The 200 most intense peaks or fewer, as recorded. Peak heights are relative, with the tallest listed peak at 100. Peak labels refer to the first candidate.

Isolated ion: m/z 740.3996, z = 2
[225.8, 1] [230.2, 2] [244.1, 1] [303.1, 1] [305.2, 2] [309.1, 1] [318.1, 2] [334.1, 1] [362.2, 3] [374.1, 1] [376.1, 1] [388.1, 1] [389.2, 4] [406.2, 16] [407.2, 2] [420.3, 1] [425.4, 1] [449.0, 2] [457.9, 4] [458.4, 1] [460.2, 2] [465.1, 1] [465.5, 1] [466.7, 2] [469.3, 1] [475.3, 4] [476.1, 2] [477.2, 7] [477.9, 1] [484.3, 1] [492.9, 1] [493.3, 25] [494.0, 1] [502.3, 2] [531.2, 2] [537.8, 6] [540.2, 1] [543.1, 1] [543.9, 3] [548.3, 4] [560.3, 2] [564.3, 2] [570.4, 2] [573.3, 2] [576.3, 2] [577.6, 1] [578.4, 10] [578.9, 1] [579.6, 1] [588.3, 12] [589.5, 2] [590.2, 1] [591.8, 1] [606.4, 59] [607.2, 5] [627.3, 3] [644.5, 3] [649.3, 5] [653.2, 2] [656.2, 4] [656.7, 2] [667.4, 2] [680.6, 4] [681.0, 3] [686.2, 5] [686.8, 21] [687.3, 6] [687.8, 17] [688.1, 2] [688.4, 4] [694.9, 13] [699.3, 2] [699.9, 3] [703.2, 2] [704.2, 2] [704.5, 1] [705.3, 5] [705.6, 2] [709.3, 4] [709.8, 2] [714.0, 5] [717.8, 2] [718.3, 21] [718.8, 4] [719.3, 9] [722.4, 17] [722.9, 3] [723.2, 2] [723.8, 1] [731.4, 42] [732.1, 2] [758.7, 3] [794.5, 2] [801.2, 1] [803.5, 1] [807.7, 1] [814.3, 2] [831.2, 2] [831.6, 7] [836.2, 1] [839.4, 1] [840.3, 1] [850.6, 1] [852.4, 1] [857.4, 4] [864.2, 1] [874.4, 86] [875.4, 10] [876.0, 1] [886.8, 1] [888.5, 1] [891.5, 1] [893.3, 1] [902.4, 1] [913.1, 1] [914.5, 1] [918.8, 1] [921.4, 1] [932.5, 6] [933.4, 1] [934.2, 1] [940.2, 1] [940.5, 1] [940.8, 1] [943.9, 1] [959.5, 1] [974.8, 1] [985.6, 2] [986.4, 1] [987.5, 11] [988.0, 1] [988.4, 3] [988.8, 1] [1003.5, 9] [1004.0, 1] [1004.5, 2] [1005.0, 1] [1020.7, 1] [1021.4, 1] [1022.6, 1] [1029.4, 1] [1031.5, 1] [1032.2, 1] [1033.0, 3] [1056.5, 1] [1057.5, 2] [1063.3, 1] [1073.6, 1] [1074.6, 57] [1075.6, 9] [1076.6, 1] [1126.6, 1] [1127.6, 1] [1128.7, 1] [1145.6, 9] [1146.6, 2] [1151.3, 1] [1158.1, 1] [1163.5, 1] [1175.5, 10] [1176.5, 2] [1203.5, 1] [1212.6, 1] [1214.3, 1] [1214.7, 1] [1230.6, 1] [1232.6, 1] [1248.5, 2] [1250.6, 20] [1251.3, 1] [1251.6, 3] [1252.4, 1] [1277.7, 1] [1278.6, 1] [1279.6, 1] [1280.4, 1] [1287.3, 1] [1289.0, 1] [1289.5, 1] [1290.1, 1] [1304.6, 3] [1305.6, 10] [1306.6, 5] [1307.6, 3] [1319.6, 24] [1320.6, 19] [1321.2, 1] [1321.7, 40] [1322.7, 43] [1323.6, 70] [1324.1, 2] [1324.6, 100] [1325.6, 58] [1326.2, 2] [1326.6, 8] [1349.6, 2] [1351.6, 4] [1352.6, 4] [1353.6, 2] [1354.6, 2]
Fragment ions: [(477.2, "y4"), (548.3, "y5 +A"), (649.3, "y6 +T"), (874.4, "y8 +PQ"), (987.5, "y9 +L"), (493.3, "b2 +[+304.2071]-TS"), (606.4, "b3 +L"), (831.6, "b5 +PQ"), (932.5, "b6 +T"), (1003.5, "b7 +A"), (1145.6, "b9 +AA"), (1305.6, "b10 +C[+57.0215]"), (318.1, "y2-NH3"), (460.2, "y4-NH3"), (857.4, "y8-NH3"), (475.3, "b2-H2O"), (588.3, "b3-H2O"), (578.4, "a3"), (406.2, "b1 or y3"), (1074.6, "y10 or b8"), (731.4, "parent-H2O++"), (476.1, "b2-H2O isotope"), (589.5, "b3-H2O isotope"), (607.2, "b3 isotope"), (875.4, "y8 isotope"), (933.4, "b6 isotope"), (1146.6, "b9 isotope"), (1306.6, "b10 isotope")]
First choice: [+304.2071]-TSLPQTAAAC[+57.0215]R
ID confidence: 99%
Calculated monoisotopic mass: 1478.7836 Da | Protein's organism: Streptomyces formicae | Order taken from the database: T1-S2, P4-Q5

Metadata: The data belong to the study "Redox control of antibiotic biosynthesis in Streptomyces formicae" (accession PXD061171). Taxonomy: Streptomyces formicae. Recorded for this sample: material: whole-cell biomass; medium: SFM agar; time: 5 days growth. Protease: trypsin. Acquired on Orbitrap Eclipse with CID. Low-resolution MS/MS; allow 0.5 m/z on fragment masses.